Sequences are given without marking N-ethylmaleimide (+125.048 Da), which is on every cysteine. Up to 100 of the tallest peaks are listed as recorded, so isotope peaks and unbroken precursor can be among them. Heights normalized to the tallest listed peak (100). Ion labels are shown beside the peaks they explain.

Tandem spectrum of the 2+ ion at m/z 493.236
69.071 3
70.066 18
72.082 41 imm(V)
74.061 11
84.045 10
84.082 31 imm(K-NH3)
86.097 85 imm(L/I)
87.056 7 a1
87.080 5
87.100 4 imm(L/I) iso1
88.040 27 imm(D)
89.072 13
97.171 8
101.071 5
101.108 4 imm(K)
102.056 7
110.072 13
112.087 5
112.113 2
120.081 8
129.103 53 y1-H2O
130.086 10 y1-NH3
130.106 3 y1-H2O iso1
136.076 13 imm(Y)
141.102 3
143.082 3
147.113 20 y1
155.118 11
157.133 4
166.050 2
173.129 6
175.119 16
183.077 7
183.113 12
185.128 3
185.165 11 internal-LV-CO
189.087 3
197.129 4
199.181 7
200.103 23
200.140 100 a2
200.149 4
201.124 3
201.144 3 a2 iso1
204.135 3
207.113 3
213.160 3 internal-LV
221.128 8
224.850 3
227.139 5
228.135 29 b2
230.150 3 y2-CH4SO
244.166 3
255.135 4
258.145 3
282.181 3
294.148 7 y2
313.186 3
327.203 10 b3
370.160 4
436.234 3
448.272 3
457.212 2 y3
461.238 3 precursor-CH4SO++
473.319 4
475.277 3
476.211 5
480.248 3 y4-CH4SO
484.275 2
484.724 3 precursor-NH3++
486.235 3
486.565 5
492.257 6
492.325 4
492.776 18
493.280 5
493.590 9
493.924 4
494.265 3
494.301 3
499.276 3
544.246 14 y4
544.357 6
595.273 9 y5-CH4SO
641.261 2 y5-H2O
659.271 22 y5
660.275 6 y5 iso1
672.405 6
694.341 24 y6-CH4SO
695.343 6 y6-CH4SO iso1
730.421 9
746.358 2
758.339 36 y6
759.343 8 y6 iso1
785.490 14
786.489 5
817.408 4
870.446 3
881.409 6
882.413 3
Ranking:
- NLVDSYM[Oxidation]K - 99%
Modified residues: oxidation on M7; Elemental formula: C42H68N10O15S; Calculated monoisotopic mass: 984.4586 Da; Bonds covered: 6 of 7; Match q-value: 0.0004

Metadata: Origin (species): Drosophila melanogaster. Experimental condition: strain: S2R+; material: cells; genotype: control knockdown (lacZ dsRNA). The protein sample was treated with trypsin for digestion. Spectra from Q Exactive Plus, fragmentation method HCD.